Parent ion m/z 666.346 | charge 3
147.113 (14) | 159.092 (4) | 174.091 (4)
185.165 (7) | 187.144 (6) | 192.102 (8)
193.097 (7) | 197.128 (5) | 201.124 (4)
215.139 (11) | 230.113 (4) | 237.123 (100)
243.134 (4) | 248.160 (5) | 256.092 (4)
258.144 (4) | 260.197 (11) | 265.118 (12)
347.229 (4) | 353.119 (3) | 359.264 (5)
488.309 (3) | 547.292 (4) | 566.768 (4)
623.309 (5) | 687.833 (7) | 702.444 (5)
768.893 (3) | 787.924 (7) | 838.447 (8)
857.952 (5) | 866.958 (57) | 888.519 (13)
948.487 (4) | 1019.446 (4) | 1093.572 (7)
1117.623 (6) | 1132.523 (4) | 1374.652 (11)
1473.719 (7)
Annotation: 147.113 y1, 215.139 EL-CO internal, 237.123 a2, 243.134 EL internal, 260.197 y2, 265.118 b2, 359.264 y3, 488.309 y4, 787.924 y13^2, 838.447 y14^2, 857.952 y15-H2O^2, 866.958 y15^2, 948.487 y16^2
Putative peptide: TYGTGYRPEEELLEVIK - secure, 99%
Modifications: none
Matched intensity: 62%
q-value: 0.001
Protein: S-adenosylmethionine synthase (NEMVEDRAFT_v1g233095, A7SEP6)
Specificity: one end was not made by the enzyme
Order taken from the database: G5-L13

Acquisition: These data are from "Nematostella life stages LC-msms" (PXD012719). The sample is from Nematostella vectensis. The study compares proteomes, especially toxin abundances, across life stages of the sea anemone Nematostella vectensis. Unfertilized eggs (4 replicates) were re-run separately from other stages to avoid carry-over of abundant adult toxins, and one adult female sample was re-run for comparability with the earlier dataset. The proteins were cleaved with trypsin. Instrument: Q Exactive (fragmentation by HCD).